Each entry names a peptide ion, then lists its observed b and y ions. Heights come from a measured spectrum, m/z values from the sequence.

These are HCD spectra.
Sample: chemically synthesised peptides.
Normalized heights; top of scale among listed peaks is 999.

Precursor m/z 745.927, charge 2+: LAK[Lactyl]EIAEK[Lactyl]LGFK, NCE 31
147.113	283	y1
185.128	240	b2
294.181	179	y2
351.203	513	y3
385.245	999	b3
414.229	14	b7^2
432.745	17	y7^2
464.287	270	y4
514.287	453	b4
627.371	143	b5
653.866	201	y10^2
664.403	208	y5
698.408	12	b6
793.445	269	y6
827.451	85	b7
864.483	890	y7
977.567	939	y8
1027.567	46	b8
1106.609	802	y9
1306.725	314	y10
1377.762	86	y11

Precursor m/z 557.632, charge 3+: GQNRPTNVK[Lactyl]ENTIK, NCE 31
147.113	767	y1
186.087	720	b2
260.197	999	y2
327.670	14	b6^2
361.245	83	y3
384.691	53	b7^2
402.727	87	y6^2
452.261	44	y7^2
456.231	79	b4
475.287	150	y4
509.282	186	y8^2
598.805	34	b10^2
604.330	450	y5
608.333	14	y10^2
654.332	105	b6
743.405	514	y12^2
768.375	244	b7
804.446	369	y6
867.443	138	b8
903.515	89	y7

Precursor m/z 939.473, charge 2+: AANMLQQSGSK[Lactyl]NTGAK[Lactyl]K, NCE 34
143.081	86	b2
147.113	123	y1
257.124	999	b3
347.229	355	y2
388.165	279	b4
418.266	100	y3
475.287	299	y4
501.249	147	b5
576.335	312	y5
629.308	40	b6
690.378	361	y6
757.366	65	b7
890.494	119	y7
977.526	164	y8
1034.548	389	y9
1121.580	804	y10
1249.638	262	y11
1377.697	298	y12
1490.781	220	y13

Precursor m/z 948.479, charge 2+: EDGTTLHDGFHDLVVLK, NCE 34
147.113	339	y1
245.077	23	b2
260.197	386	y2
302.098	44	b3
359.265	363	y3
403.146	41	b4
458.334	123	y4
504.194	20	b5
537.230	24	b10^2
571.418	124	y5
605.760	45	b11^2
617.278	38	b6
640.343	124	y11^2
663.273	999	b12^2
686.445	61	y6
696.885	33	y12^2
719.815	764	b13^2
747.409	39	y13^2
754.337	81	b7
769.350	336	b14^2
818.884	50	b15^2
823.504	65	y7
826.444	43	y15^2
869.364	150	b8
875.426	23	b16^2
926.385	29	b9
970.572	21	y8
1027.594	161	y9
1073.453	112	b10
1142.620	187	y10
1210.512	58	b11
1279.679	276	y11
1325.539	194	b12
1392.763	37	y12
1438.623	121	b13
1493.811	27	y13
1537.692	120	b14
1636.760	66	b15

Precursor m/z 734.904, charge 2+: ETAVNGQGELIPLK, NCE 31
147.113	464	y1
231.098	89	b2
260.197	93	y2
302.135	329	b3
357.250	999	y3
401.203	140	b4
470.334	78	y4
534.806	29	y10^2
583.418	47	y5
769.482	174	y7
886.390	75	b9
897.540	23	y8
954.562	218	y9
1068.605	262	y10
1112.558	9	b11
1167.673	40	y11
1238.710	54	y12

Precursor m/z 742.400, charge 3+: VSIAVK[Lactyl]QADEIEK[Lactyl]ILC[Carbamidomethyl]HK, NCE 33
147.113	636	y1
187.108	542	b2
284.172	417	y2
300.192	837	b3
371.229	999	b4
470.297	170	b5
557.293	956	b10^2

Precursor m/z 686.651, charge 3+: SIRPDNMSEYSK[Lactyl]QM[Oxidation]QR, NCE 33
175.119	759	y1
201.123	327	b2
303.178	298	y2
357.224	321	b3
389.697	177	y5^2
433.213	192	y6^2
450.213	449	y3
451.213	317	b8^2
569.304	417	b5
578.271	764	y4
579.266	390	y8^2
683.347	748	b6
778.388	332	y5
814.388	471	b7
865.420	672	y6
901.420	325	b8
1028.483	325	y7
1030.462	999	b9
1157.526	138	y8
1244.558	126	y9
1280.558	304	b11

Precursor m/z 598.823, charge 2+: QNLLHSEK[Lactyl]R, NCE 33
175.119	308	y1
243.109	264	b2
356.193	258	b3
364.688	299	y5^2
375.235	286	y2
421.230	70	y6^2
469.277	29	b4
477.772	44	y7^2
504.278	86	y3
534.793	63	y8^2
591.310	652	y4
606.336	21	b5
728.369	999	y5
822.410	26	b7
841.453	470	y6
954.537	238	y7
1068.580	45	y8

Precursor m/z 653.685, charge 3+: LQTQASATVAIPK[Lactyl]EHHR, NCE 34
175.119	108	y1
225.122	81	y3^2
242.150	196	b2
312.178	45	y2
343.198	57	b3
389.701	6	y5^2
438.228	238	y6^2
449.237	68	y3
471.256	11	b4
494.770	27	y7^2
530.288	15	y8^2
542.293	7	b5
578.279	39	y4
579.823	8	y9^2
629.325	10	b6
630.346	21	y10^2
665.865	14	y11^2
700.362	21	b7
709.381	38	y12^2
744.900	28	y13^2
778.395	39	y5
808.929	9	y14^2
859.453	38	y15^2
875.448	999	y6
900.479	6	b9
971.516	11	b10
988.532	153	y7
1059.569	279	y8
1158.638	94	y9
1259.686	77	y10
1330.723	39	y11
1417.755	40	y12
1488.792	37	y13

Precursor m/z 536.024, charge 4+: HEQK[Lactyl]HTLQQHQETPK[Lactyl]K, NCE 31
147.113	999	y1
267.109	167	b2
273.168	21	y4^2
347.229	191	y2
366.675	329	b5^2
417.199	440	b6^2
444.282	651	y3
447.222	82	b10^3
470.248	190	y7^2
473.741	33	b7^2
489.908	241	b11^3
532.922	241	b12^3
534.278	68	y8^2
537.770	166	b8^2
545.329	241	y4
566.605	187	b13^3
595.283	171	b4
598.955	64	b14^3
601.799	314	b9^2
654.849	54	y10^2
670.329	84	b10^2
674.372	339	y5
705.373	137	y11^2
732.342	99	b5
773.902	128	y12^2
798.879	82	b12^2
802.430	56	y6
833.390	51	b6
849.403	10	b13^2
873.960	7	y13^2
897.930	26	b14^2
939.489	74	y7
946.474	13	b7
1067.548	6	y8
1074.533	14	b8
1202.591	71	b9

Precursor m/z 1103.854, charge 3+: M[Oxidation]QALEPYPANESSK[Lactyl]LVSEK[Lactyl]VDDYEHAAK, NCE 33
147.113	97	y1
276.101	665	b2
289.187	127	y3
347.138	999	b3
426.246	323	y4
460.222	277	b4
555.289	75	y5
589.265	282	b5
718.352	290	y6
833.379	184	y7
849.381	113	b7
948.406	196	y8
1047.474	205	y9
1231.090	203	y21^2
1247.590	138	y10
1361.148	173	y23^2
1376.633	130	y11
1463.665	518	y12
1562.733	187	y13